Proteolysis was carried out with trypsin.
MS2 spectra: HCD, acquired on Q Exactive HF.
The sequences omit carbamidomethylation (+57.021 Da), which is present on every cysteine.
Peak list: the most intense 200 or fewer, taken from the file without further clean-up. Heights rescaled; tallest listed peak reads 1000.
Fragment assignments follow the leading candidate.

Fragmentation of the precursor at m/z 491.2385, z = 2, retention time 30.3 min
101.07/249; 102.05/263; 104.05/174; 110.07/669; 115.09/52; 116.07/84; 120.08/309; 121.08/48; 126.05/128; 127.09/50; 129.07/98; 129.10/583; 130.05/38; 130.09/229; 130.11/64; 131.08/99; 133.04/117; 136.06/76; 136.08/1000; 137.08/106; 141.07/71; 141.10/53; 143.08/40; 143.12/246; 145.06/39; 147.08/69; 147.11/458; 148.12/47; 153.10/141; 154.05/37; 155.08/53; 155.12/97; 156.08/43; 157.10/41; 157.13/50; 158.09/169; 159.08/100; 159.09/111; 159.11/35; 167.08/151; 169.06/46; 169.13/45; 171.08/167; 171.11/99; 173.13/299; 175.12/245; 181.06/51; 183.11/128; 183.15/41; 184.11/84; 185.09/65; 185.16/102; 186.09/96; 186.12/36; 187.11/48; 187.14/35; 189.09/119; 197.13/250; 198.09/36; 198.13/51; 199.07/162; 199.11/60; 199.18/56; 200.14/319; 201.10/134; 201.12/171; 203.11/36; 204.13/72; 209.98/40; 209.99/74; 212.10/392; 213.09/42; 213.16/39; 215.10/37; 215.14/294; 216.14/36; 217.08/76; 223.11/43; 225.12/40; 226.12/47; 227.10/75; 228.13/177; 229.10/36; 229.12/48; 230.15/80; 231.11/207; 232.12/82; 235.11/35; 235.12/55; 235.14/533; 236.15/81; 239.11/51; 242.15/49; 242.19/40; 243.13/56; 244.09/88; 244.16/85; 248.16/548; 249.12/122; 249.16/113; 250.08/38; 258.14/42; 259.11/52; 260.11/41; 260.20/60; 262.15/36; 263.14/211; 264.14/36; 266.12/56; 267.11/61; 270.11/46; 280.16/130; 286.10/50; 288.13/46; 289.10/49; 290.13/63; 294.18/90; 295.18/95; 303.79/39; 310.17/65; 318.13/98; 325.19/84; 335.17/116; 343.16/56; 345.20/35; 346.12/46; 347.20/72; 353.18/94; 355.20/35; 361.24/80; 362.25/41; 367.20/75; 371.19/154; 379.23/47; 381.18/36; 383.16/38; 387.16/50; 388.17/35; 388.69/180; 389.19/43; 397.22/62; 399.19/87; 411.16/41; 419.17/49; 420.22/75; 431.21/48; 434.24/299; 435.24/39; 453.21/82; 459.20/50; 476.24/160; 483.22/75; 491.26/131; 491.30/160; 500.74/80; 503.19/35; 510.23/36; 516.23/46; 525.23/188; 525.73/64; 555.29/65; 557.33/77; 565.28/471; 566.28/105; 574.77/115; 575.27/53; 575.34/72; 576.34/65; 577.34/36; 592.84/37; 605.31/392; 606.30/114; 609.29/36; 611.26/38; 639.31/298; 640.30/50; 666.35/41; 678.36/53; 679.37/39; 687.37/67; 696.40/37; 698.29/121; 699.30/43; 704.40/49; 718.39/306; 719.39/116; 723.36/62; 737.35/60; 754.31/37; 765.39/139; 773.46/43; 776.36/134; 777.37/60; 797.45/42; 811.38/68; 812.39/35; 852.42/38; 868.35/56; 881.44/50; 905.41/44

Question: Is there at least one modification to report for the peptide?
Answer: None to report.

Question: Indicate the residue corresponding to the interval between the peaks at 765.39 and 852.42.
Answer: Between the peaks lies a gap of 87.03, matching serine (S), for which the residue mass is 87.03.

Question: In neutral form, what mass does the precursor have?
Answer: 980.462 Da. Working: subtract the proton mass 1.00728 from the m/z, then multiply by 2.

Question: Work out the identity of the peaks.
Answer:
102.05 → a1
104.05 → imm(M)
129.10 → y1-H2O
130.09 → y1-NH3
130.11 → y1-H2O isotope
147.11 → y1
148.12 → y1 isotope
159.09 → imm(W)
189.09 → a2
199.07 → b2-H2O
217.08 → b2
230.15 → y2-H2O
248.16 → y2
249.16 → y2 isotope
286.10 → b3-H2O
399.19 → b4-H2O
434.24 → y3
435.24 → y3 isotope
565.28 → y4
566.28 → y4 isotope
678.36 → y5
679.37 → y5 isotope
765.39 → y6
852.42 → y7

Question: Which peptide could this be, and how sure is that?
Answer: ESSIMWTK - near certain, 98%